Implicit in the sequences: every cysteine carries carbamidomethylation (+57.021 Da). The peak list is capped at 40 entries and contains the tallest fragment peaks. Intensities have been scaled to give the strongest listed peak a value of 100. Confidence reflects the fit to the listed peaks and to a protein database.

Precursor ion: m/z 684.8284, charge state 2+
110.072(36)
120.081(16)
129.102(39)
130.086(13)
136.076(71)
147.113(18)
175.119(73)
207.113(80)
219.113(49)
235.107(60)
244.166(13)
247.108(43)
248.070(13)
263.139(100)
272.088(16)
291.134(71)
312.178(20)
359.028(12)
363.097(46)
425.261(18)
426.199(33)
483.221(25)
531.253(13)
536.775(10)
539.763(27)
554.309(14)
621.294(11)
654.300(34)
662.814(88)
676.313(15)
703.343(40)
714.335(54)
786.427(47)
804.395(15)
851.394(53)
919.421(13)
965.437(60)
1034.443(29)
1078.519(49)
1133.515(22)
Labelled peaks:
m/z 175.119: y1
m/z 312.178: y2
m/z 425.261: y3
m/z 554.309: y4
m/z 714.335: y5
m/z 851.394: y6
m/z 426.199: y6++
m/z 965.437: y7
m/z 483.221: y7++
m/z 1078.519: y8
m/z 539.763: y8++
m/z 621.294: y9++
m/z 291.134: b2
m/z 531.253: y8-NH3++
m/z 263.139: a2
m/z 676.313: precursor-NH3++
m/z 110.072: imm H
m/z 136.076: imm Y
Plausible peptides:
  [Delta:H(2)C(2)]-TYLNHCELHR (favoured, 80%)
Observed mass: 1367.642 Da

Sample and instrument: This sample is of Homo sapiens origin. Sample details: strain: LN308 glioblastoma cell line; material: conditioned medium (secretome); medium: serum-free DMEM; extract: ethanol-precipitated proteins, tryptic digest. Enzymatic digestion was performed using trypsin. Mass spectrometer: Q Exactive. Fragmentation method: HCD.